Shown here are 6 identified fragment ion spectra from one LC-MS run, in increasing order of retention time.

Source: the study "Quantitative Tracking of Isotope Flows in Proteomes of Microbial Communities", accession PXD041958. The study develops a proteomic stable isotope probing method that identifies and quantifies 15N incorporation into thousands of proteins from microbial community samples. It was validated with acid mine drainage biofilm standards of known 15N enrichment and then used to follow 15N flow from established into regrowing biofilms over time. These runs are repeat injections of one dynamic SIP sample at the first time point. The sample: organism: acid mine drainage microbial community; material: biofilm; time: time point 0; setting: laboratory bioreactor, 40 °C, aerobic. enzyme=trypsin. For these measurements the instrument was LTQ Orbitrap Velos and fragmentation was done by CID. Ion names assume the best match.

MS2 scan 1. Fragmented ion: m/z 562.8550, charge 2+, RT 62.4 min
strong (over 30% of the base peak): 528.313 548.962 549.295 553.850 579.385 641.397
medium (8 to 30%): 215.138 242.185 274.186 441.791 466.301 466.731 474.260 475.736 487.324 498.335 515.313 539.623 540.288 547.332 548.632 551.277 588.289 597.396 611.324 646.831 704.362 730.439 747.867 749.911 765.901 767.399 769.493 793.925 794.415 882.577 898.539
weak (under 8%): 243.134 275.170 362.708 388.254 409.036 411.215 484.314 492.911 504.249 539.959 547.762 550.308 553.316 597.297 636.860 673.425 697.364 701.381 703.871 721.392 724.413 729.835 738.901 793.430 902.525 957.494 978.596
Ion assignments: 275.17 is y_2+; 528.31 is y_5+; 641.40 is y_6+; 769.49 is y_7+; 882.58 is y_8+; 441.79 is y_8++; 498.34 is y_9++; 243.13 is b_2+; 484.31 is b_4+; 597.40 is b_5+; 978.60 is b_9+; 466.30 is b_4-H2O+; 579.39 is b_5-H2O+; 215.14 is a_2+; 553.85 is precursor-H2O++; 242.19 is int(LK)
Plausible peptides:
* EILKIPGVQK - almost certain
Modified residues: none
Molecular formula: C52H93N13O14
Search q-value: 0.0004

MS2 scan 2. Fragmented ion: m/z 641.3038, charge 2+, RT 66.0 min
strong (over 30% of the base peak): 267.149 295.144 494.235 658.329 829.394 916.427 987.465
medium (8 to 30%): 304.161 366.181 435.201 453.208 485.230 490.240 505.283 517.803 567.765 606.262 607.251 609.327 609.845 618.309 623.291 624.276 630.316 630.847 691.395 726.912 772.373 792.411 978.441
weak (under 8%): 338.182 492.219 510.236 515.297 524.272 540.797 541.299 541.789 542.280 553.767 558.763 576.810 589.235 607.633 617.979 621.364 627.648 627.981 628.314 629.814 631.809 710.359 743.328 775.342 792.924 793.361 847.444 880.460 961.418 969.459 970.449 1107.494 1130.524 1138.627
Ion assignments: 304.16 is y_2+; 490.24 is y_3+; 658.33 is y_5+; 772.37 is y_6+; 829.39 is y_7+; 916.43 is y_8+; 987.47 is y_9+; 494.24 is y_9++; 567.77 is y_10++; 295.14 is b_2+; 366.18 is b_3+; 453.21 is b_4+; 510.24 is b_5+; 624.28 is b_6+; 978.44 is b_9+; 1107.49 is b_10+; 969.46 is y_9-H2O+; 485.23 is y_9-H2O++; 558.76 is y_10-H2O++; 435.20 is b_4-H2O+; 492.22 is b_5-H2O+; 606.26 is b_6-H2O+; 607.25 is b_6-NH3+; 775.34 is b_8-NH3+; 961.42 is b_9-NH3+; 267.15 is a_2+; 338.18 is a_3+
Plausible peptides:
* FFASGNPAWER - almost certain
Modified residues: none
Molecular formula: C60H80N16O16
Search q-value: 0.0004

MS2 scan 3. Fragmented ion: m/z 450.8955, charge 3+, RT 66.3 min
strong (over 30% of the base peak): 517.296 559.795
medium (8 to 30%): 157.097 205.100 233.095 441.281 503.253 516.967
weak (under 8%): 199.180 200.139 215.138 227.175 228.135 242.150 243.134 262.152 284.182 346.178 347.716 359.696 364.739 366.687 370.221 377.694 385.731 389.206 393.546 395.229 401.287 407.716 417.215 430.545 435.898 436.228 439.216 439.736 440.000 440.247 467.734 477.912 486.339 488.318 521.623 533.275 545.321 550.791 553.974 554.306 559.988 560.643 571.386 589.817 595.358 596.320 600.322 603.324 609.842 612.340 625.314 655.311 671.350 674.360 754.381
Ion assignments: 359.70 is y_6++; 467.73 is y_8++; 503.25 is y_9++; 559.80 is y_10++; 625.31 is y_11++; 233.10 is b_2+; 346.18 is b_3+; 417.22 is b_4+; 550.79 is y_10-H2O++; 205.10 is a_2+
Plausible peptides:
* TMLASEFSSHLK - highly likely
Modified residues: none
Molecular formula: C59H95N15O19S
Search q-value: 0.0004

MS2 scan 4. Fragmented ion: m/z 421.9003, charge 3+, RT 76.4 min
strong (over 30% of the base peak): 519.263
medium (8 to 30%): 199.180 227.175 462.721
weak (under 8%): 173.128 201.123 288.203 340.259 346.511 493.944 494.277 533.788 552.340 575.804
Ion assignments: 462.72 is y_7++; 519.26 is y_8++; 346.51 is y_8+++; 575.80 is y_9++; 227.18 is b_2+; 340.26 is b_3+; 199.18 is a_2+
Plausible peptides:
* LLLAEMDRFR - highly likely
Modified residues: none
Molecular formula: C56H94N16O15S
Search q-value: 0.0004

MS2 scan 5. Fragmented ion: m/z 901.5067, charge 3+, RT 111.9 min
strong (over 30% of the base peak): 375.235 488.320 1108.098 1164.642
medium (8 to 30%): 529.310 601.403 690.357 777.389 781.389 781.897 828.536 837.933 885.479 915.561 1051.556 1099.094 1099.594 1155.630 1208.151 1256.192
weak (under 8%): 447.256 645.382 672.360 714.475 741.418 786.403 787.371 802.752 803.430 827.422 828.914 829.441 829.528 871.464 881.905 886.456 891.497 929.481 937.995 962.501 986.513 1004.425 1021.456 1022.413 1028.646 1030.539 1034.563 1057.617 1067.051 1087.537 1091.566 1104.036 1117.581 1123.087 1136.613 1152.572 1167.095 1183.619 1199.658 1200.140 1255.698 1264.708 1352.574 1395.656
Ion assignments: 375.24 is y_3+; 488.32 is y_4+; 601.40 is y_5+; 828.54 is y_7+; 915.56 is y_8+; 1028.65 is y_9+; 1034.56 is b_9+; 781.39 is b_14++; 837.93 is b_15++; 938.00 is b_17++; 1051.56 is b_19++; 1108.10 is b_20++; 1164.64 is b_21++; 1208.15 is b_22++; 1264.71 is b_23++; 885.48 is b_16-H2O++; 929.48 is b_17-NH3++; 1099.09 is b_20-H2O++; 1099.59 is b_20-NH3++; 1155.63 is b_21-H2O++; 1255.70 is b_23-H2O++; 1256.19 is b_23-NH3++; 781.90 is b_14++ isotope
Plausible peptides:
* TLIESTFKNPSDEVLLSNLLISLR - highly likely
Modified residues: none
Molecular formula: C121H204N30O39
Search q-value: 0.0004

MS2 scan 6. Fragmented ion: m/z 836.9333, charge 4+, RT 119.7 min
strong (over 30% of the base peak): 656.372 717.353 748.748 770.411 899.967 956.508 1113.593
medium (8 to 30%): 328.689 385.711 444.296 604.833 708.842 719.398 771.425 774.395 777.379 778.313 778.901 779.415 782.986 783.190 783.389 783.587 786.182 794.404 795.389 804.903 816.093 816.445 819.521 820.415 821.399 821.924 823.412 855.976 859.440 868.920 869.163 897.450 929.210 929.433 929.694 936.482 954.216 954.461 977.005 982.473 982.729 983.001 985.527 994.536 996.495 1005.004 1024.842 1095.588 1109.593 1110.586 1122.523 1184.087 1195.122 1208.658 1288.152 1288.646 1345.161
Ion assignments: 444.30 is y_4+; 656.37 is y_6+; 328.69 is y_6++; 770.41 is y_7+; 385.71 is y_7++; 717.35 is y_13++; 1005.00 is y_18++; 996.50 is b_8+; 1109.59 is b_9+; 1208.66 is b_10+; 1113.59 is b_19++; 1195.12 is b_20++; 1288.15 is b_22++; 1345.16 is b_23++; 708.84 is y_13-NH3++; 821.92 is y_15-NH3++; 1288.65 is b_22++ isotope
Plausible peptides:
* IPEDLWLEIVQGYEILGKEYGENPDVAVR - highly likely
Modified residues: none
Molecular formula: C153H234N36O48
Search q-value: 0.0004